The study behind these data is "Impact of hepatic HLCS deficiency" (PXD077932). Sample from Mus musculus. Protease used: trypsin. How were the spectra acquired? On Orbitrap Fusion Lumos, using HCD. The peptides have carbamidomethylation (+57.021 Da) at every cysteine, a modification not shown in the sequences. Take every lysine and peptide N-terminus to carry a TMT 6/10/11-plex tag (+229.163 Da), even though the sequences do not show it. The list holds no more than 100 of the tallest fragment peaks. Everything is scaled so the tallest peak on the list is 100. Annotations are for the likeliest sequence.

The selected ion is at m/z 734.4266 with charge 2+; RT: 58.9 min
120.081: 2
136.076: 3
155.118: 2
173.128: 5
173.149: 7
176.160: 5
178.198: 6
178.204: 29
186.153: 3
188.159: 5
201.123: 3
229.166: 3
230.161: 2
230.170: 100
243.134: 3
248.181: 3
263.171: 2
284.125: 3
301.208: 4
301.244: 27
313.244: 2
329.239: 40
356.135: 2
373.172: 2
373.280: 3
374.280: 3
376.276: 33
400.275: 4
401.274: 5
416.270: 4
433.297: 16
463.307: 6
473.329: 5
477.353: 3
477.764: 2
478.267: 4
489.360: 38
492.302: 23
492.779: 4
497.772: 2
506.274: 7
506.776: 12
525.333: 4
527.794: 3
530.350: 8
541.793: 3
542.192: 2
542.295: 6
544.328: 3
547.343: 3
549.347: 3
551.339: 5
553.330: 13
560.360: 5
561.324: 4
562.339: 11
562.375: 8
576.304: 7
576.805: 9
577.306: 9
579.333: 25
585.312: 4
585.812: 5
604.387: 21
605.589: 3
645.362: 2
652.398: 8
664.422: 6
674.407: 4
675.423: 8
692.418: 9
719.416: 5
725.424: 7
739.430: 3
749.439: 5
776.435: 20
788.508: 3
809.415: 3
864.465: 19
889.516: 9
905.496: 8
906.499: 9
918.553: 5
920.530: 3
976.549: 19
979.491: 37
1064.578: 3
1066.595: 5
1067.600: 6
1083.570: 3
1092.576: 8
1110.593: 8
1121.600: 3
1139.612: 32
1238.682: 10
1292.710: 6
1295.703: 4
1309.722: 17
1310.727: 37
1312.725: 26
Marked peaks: 136.076 = imm. Y, 173.128 = int SL-CO, 201.123 = int SL, 230.170 = whole tag, 301.244 = a1, 329.239 = b1, 373.172 = int SLGD, 376.276 = y1, 489.360 = y2, 492.302 = b2, 551.339 = a3, 561.324 = b3-H2O, 579.333 = b3, 604.387 = y3, 664.422 = a4, 674.407 = b4-H2O, 692.418 = b4, 719.416 = y4, 725.424 = p-H2O^2+, 749.439 = b5, 776.435 = y5, 864.465 = b6, 889.516 = y6, 976.549 = y7, 979.491 = b7, 1064.578 = a8, 1092.576 = b8, 1121.600 = y8-H2O, 1139.612 = y8
Rank 1: VYSLGDDLK
Match confidence: 0.99
Competing matches: none
Modifications: only the fixed ones | Mass error: +0.0 ppm | Share of listed intensity explained: 53% | Bond coverage: 8 of 8 | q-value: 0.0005 | Neutral mass: 1466.839 Da